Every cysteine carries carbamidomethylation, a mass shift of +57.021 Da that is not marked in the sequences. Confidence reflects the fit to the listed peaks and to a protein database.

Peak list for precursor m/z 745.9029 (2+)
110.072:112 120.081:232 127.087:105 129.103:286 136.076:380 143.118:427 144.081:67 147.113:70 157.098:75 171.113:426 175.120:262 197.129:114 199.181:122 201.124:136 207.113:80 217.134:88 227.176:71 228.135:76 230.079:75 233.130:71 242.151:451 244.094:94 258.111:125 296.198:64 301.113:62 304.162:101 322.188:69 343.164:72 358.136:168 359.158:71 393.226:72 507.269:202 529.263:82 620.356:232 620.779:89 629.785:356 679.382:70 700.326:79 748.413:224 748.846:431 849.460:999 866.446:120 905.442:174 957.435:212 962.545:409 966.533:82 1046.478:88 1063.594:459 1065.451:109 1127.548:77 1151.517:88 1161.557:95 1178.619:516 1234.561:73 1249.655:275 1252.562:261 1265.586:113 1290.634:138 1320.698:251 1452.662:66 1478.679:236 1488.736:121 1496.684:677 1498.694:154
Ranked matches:
1. GIAADTLTQLNAFR - secure, 99%
Mods: none | Chemical formula: C65H107N19O21 | Monoisotopic mass: 1489.7889 Da | Error: +1.6 ppm | Explained intensity: 49% | Bond coverage: 12 of 13 | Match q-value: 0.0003 | Neutral mass: 1489.791 Da | Order not shown by the fragments: G1-I2
Peak annotations:
F immonium 120.08
a2 143.12
b2 171.11
y1 175.12
int LN 228.14
b3 242.15
int AAD 258.11
y2 322.19
int AADT 359.16
y3 393.23
y4 507.27
b6 529.26
y5 620.36
y6 748.41
y7 849.46
y8 962.55
b10-H2O 966.53
y9 1063.59
y10 1178.62
y11 1249.66
y12 1320.70

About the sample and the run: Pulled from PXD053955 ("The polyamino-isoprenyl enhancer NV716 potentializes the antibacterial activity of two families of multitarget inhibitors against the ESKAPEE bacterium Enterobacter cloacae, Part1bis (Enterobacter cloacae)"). In terms of species, the sample is from Enterobacter cloacae. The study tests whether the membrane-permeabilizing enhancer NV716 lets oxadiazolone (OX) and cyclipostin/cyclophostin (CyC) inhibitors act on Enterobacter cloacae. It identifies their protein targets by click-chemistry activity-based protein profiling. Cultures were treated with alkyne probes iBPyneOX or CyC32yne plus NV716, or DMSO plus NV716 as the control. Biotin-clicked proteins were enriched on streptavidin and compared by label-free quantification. Sample conditions: strain: ATCC 23355; material: cell lysate; extract: streptavidin enrichment of click-labelled proteins. Protein digestion was performed with trypsin. Instrument = Q Exactive Plus. These are deconvoluted peaks, so an ion of higher charge, the precursor included, can appear at its 1+ m/z.